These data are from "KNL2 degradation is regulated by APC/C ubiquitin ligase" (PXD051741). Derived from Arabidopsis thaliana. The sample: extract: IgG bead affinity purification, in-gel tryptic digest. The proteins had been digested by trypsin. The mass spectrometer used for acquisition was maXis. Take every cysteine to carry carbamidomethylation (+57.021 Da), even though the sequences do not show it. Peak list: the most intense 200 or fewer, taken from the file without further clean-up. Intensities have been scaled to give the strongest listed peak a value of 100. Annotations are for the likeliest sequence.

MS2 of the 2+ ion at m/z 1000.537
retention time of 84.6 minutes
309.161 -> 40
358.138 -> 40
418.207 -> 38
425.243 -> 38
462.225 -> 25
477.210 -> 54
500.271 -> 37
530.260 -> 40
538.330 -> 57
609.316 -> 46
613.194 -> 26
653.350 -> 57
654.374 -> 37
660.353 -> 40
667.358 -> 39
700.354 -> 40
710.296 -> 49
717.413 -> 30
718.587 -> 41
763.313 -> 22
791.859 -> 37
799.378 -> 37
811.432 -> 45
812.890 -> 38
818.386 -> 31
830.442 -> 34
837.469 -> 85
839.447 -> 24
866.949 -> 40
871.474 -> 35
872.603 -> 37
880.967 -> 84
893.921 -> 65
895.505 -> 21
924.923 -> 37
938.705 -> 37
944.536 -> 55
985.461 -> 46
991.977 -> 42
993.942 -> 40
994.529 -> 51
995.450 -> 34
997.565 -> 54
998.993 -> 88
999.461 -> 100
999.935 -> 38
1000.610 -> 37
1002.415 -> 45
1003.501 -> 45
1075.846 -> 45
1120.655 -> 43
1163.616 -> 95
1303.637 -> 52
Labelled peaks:
425.243  b4
462.225  y4
538.330  b5
667.358  b6
837.469  b8
1163.616  y11
ID: (+26.02)-IGEVLEAVGPSIFLSADTR
Match confidence: less likely, 35%
Precursor neutral mass: 1999.059 Da